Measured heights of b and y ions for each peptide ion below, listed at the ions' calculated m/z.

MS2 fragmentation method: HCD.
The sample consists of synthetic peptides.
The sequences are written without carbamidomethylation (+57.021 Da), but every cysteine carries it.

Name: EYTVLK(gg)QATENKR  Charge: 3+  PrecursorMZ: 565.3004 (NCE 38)
175.119[32] "y1"
209.132[1] "y3++"
293.113[9] "b2"
303.214[8] "y2"
324.177[6] "y5++"
359.696[3] "y6++"
394.161[3] "b3"
417.257[25] "y3"
423.725[4] "y7++"
544.794[54] "y8++"
546.299[28] "y4"
601.336[44] "y9++"
647.347[59] "y5"
650.870[11] "y10++"
701.394[14] "y11++"
718.384[100] "y6"
846.443[98] "y7"
848.451[3] "b6"
1088.581[23] "y8"
1201.665[13] "y9"
1300.733[1] "y10"

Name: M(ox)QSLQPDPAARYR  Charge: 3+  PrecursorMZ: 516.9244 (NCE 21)
276.101[26] "b2"
363.133[7] "b3"
367.209[100] "y6++"
424.722[2] "y7++"
473.249[60] "y8++"
476.217[5] "b4"
537.278[21] "y9++"
593.820[29] "y10++"
604.276[17] "b5"
637.336[99] "y11++"
701.365[10] "y12++"
733.410[3] "y6"
816.356[16] "b7"

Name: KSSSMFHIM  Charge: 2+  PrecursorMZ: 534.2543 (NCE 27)
150.058[8] "y1"
216.134[7] "b2"
263.142[26] "y2"
303.166[1] "b3"
400.201[13] "y3"
403.187[100] "b7++"
459.729[43] "b8++"
521.239[3] "b5"
547.270[6] "y4"
668.307[21] "b6"
765.342[4] "y6"
805.366[69] "b7"
852.374[21] "y7"
918.450[4] "b8"
939.406[50] "y8"

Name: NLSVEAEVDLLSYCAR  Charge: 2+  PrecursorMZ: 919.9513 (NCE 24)
175.119[6] "y1"
228.134[52] "b2"
246.156[8] "y2"
315.166[17] "b3"
406.187[26] "y3"
414.235[6] "b4"
543.277[20] "b5"
569.250[33] "y4"
614.314[14] "b6"
656.282[100] "y5"
743.357[21] "b7"
762.872[2] "y13++"
769.366[48] "y6"
806.388[6] "y14++"
842.425[18] "b8"
882.450[32] "y7"
957.452[15] "b9"
997.477[83] "y8"
1070.536[20] "b10"
1096.546[65] "y9"
1183.620[18] "b11"
1225.588[59] "y10"
1270.652[8] "b12"
1296.625[67] "y11"
1425.668[83] "y12"
1524.736[29] "y13"
1593.746[2] "b14"
1611.768[32] "y14"

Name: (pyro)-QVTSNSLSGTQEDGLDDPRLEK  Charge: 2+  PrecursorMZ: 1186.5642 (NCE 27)
147.113[2] "y1"
276.155[1] "y2"
312.155[3] "b3"
389.239[2] "y3"
399.187[1] "b4"
513.230[5] "b5"
600.262[13] "b6"
642.393[100] "y5"
713.346[3] "b7"
757.420[9] "y6"
786.879[1] "y14++"
800.378[5] "b8"
830.395[4] "y15++"
872.447[3] "y7"
886.937[2] "y16++"
930.453[4] "y17++"
958.448[3] "b10"
987.474[2] "y18++"
1030.990[3] "y19++"
1042.553[16] "y9"
1081.514[2] "y20++"
1157.580[6] "y10"
1215.549[2] "b12"
1286.622[4] "y11"
1414.681[2] "y12"
1515.729[1] "y13"
1572.750[6] "y14"
1659.782[8] "y15"
1772.866[1] "y16"
1859.898[1] "y17"

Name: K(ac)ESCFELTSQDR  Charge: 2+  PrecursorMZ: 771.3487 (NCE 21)
175.119[7] "y1"
290.146[11] "y2"
300.155[64] "b2"
387.187[16] "b3"
418.204[10] "y3"
505.237[39] "y4"
547.218[10] "b4"
606.284[52] "y5"
621.775[3] "y10++"
694.286[12] "b5"
719.368[33] "y6"
823.329[19] "b6"
848.411[35] "y7"
936.413[23] "b7"
995.479[27] "y8"
1037.461[15] "b8"
1124.493[3] "b9"
1155.510[20] "y9"
1242.542[100] "y10"
1252.551[4] "b10"
1367.578[5] "b11"
1371.584[8] "y11"

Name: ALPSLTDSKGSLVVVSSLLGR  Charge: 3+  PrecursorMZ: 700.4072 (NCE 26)
175.119[5] "y1"
185.128[24] "b2"
232.140[19] "y2"
282.181[3] "b3"
345.224[22] "y3"
366.224[5] "y7++"
369.213[3] "b4"
415.758[8] "y8++"
458.309[16] "y4"
465.293[3] "y9++"
482.297[3] "b5"
545.341[38] "y5"
585.822[11] "b12++"
632.373[100] "y6"
635.356[30] "b13++"
684.890[24] "b14++"
701.425[8] "y14++"
731.441[78] "y7"
734.424[8] "b15++"
758.938[11] "y15++"
777.940[5] "b16++"
809.462[32] "y16++"
830.509[54] "y8"
866.004[22] "y17++"
909.520[22] "y18++"
929.578[11] "y9"
958.047[97] "y19++"
1057.552[3] "b11"
1170.636[11] "b12"
1269.705[11] "b13"
1368.773[3] "b14"

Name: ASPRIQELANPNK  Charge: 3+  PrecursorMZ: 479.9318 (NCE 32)
131.081[28] "y2++"
147.113[11] "y1"
159.076[26] "b2"
261.156[3] "y2"
358.208[36] "y3"
412.230[2] "b4"
472.251[11] "y4"
543.289[21] "y5"
591.833[2] "y10++"
640.359[100] "y11++"
646.341[1] "b12++"
653.373[3] "b6"
656.373[9] "y6"
683.875[9] "y12++"
782.416[9] "b7"
785.415[6] "y7"
895.500[3] "b8"
1026.558[1] "y9"

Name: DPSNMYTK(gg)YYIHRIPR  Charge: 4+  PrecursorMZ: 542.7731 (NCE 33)
175.119[4] "y1"
213.087[8] "b2"
271.182[1] "y4++"
272.172[3] "y2"
300.119[3] "b3"
339.712[5] "y5++"
373.214[1] "y8+++"
385.256[2] "y3"
396.254[10] "y6++"
414.162[7] "b4"
453.926[6] "y9+++"
477.785[35] "y7++"
487.609[9] "y10+++"
541.963[9] "y11+++"
545.202[10] "b5"
559.317[100] "y8++"
585.643[5] "y12+++"
652.668[3] "y14+++"
680.386[32] "y9++"
685.019[3] "y15+++"
708.266[4] "b6"
730.910[52] "y10++"
812.441[35] "y11++"
877.962[16] "y12++"
978.499[4] "y14++"

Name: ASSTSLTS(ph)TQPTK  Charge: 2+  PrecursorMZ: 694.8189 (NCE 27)
147.113[14] "y1"
159.076[21] "b2"
246.108[2] "b3"
248.160[5] "y2"
345.213[100] "y3"
347.156[5] "b4"
434.188[8] "b5"
473.272[10] "y4"
478.228[3] "y8++"
521.744[6] "y9++"
547.272[8] "b6"
572.268[11] "y10++"
574.320[12] "y5"
615.784[11] "y11++"
648.320[7] "b7"
659.300[6] "y12++"
741.318[38] "y6"
842.366[63] "y7"
955.450[50] "y8"
1042.482[80] "y9"
1044.425[7] "b10"
1143.529[24] "y10"
1230.561[15] "y11"

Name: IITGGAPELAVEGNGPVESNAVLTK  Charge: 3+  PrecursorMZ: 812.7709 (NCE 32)
147.113[31] "y1"
227.175[68] "b2"
248.160[59] "y2"
328.223[15] "b3"
361.245[70] "y3"
385.245[6] "b4"
442.266[8] "b5"
460.313[23] "y4"
513.303[25] "b6"
529.298[52] "y10++"
531.350[16] "y5"
557.809[13] "y11++"
643.341[5] "y13++"
645.393[21] "y6"
732.425[77] "y7"
739.398[44] "b8"
757.396[7] "y15++"
852.483[23] "b9"
861.468[100] "y8"
923.520[40] "b10"
960.536[25] "y9"
962.505[10] "y19++"
1057.589[73] "y10"
1114.610[44] "y11"
1208.652[4] "b13"
1228.653[13] "y12"
1285.675[39] "y13"
1379.717[8] "b15"
1414.717[21] "y14"
1513.786[9] "y15"
1584.823[7] "y16"